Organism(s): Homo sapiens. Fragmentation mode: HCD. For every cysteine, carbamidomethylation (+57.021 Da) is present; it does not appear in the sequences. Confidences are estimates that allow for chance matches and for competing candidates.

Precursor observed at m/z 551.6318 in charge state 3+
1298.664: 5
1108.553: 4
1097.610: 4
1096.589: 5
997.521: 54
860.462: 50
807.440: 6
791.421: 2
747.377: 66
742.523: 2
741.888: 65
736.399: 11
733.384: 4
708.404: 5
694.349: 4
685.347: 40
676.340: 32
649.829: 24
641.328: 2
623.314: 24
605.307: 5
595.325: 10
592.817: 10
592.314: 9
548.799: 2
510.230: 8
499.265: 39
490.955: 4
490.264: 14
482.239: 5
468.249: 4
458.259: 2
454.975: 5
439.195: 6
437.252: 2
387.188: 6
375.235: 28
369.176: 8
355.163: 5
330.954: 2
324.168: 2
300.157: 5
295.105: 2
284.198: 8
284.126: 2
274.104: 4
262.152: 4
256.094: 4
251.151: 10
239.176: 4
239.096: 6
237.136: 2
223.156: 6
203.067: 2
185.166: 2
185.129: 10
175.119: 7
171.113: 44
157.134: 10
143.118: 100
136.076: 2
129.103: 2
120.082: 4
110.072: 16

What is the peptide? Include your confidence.
AVLADSVHLAWDLSR, probability 0.99

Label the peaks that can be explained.
110.072 imm. H, 143.118 a2+, 157.134 internal LA-CO, 171.113 b2+, 175.119 y1+, 185.129 internal LA, 203.067 internal DS, 223.156 internal HL-CO, 237.136 internal VH, 251.151 internal HL, 256.094 internal ADS-H2O, 262.152 y2+, 274.104 internal ADS, 284.198 b3+, 300.157 internal LAD, 324.168 internal SVH, 375.235 y3+, 387.188 internal LADS, 437.252 internal SVHL, 439.195 internal DSVH, 490.264 y4+, 499.265 y8++, 548.799 y9++, 592.314 y10++, 592.817 y10++ 13C, 649.829 y11++, 676.340 y5+, 685.347 y12++, 741.888 y13++, 747.377 y6+, 791.421 y14++, 860.462 y7+, 997.521 y8+, 1096.589 y9+

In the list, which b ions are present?
b2 and b3.

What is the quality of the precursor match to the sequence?
Using the theoretical m/z of 551.6300, one obtains an error of +3.2 ppm.

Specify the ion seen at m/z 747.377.
m/z 747.377 = y6+; the last 6 residues (AWDLSR), charge 1+.